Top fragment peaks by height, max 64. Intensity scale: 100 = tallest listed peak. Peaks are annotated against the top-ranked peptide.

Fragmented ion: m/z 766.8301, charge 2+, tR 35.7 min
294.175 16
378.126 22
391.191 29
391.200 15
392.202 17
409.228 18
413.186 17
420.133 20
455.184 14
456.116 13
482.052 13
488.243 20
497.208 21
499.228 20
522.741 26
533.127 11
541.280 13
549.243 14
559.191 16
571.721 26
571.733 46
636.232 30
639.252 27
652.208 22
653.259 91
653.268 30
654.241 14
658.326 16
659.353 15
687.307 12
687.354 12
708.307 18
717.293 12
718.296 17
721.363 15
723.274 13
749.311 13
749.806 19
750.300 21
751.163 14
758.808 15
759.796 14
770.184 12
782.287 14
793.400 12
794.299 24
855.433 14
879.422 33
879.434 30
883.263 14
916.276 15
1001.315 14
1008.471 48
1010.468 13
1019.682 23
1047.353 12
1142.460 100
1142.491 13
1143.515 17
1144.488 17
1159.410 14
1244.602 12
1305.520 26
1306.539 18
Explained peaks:
mz,ion
1142.460,y8+
571.733,y8++
653.268,y9++
1305.520,y9+
488.243,b4+
391.200,b3+
717.293,y10++
687.354,y5+
Top candidate: VQYPDY(ph)Y(ph)AIIK (confidence 99%)
Mass error: +3.6 ppm
Matched intensity: 20%
Cleavages seen: 5 of 10
Organism: Homo sapiens
Residues whose order the peaks leave open: D5-Y6, Y7-K11
Another precursor seems to contribute: DFDFESANAQFNK, 2+, precursor 766.83. Ions: b5+ 654.241, y6+ 721.363, y8+ 879.434, y9+ 1008.471

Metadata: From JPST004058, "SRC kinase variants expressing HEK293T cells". Material from Homo sapiens was analysed. Sample details: strain: HEK293T; material: cell lysate; extract: TiO2 phosphopeptide enrichment. Enzyme: trypsin.